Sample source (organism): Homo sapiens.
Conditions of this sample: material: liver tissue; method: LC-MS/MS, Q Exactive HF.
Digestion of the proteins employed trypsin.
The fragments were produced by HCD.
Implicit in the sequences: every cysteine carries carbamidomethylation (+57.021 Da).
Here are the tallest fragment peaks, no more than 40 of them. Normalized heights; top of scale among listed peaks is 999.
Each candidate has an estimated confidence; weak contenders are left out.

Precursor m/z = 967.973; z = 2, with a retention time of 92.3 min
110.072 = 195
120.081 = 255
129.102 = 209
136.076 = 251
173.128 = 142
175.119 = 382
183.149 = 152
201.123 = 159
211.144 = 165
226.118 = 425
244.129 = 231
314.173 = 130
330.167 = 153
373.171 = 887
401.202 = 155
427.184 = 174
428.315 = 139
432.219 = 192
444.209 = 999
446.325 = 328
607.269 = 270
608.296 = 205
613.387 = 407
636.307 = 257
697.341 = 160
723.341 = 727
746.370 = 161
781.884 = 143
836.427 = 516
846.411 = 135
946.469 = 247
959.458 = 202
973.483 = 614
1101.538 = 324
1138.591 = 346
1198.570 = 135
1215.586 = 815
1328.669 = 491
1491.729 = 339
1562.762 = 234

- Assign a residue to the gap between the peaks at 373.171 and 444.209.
  The spacing of 71.038 matches alanine (A), whose residue mass is 71.037.

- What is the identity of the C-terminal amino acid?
  Arginine, symbol R.

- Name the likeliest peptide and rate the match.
  [+43.0058]-SLEAYLNQHLSGFGAER (firm, 99%)

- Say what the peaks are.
  - y1, 175.119
- y4, 432.219
- y6, 636.307
- y7, 723.341
- y8, 836.427
- y9, 973.483
- y10, 1101.538
- y11, 1215.586
- y11++, 608.296
- y12, 1328.669
- y13, 1491.729
- y13++, 746.370
- y14, 1562.762
- y14++, 781.884
- y15++, 846.411
- b2, 244.129
- b3, 373.171
- b4, 444.209
- b5, 607.269
- b2-H2O, 226.118
- parent-NH3++, 959.458
- internal LS-CO, 173.128
- internal LS, 201.123
- internal LEA, 314.173
- imm. H, 110.072
- imm. F, 120.081
- imm. Y, 136.076

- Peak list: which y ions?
  y1, y4, y6, y7, y8, y9, y10, y11, y12, y13, y14 and y15.